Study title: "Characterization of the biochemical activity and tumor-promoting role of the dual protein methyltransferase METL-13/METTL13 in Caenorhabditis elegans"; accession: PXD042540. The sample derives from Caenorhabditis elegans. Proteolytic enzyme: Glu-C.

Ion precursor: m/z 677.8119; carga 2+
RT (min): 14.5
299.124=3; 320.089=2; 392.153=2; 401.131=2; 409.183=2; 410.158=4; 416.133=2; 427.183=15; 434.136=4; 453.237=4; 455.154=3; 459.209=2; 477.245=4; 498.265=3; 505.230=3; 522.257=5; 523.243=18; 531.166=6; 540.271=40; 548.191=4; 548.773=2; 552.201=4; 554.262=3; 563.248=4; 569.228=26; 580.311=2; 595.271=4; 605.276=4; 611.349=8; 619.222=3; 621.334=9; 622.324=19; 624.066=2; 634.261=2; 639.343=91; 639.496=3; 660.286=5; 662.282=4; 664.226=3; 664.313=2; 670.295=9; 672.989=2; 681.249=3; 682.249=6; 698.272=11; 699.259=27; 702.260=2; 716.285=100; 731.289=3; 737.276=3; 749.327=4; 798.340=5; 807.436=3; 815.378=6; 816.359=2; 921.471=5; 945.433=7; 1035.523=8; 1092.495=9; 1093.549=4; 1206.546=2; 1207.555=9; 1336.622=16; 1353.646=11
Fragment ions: y5 = 548.19, y6 = 619.22, y7 = 716.29, b3 = 427.18, b4 = 540.27, b5 = 639.34, b7 = 807.44, b8 = 921.47, b9 = 1035.52, b11 = 1207.56, y4-H2O = 416.13, y5-NH3 = 531.17, y7-H2O = 698.27, y7-NH3 = 699.26, y8-NH3 = 798.34, b3-H2O = 409.18, b3-NH3 = 410.16, b4-H2O = 522.26, b4-NH3 = 523.24, b5-H2O = 621.33, b5-NH3 = 622.32, a5 = 611.35, PANNGD internal = 569.23
Rank 1: [Acetyl]-QQQIVPANNGDE (prob. 80%); alternatively something unlisted (prob. 20%)
Measured neutral mass: 1353.609 Da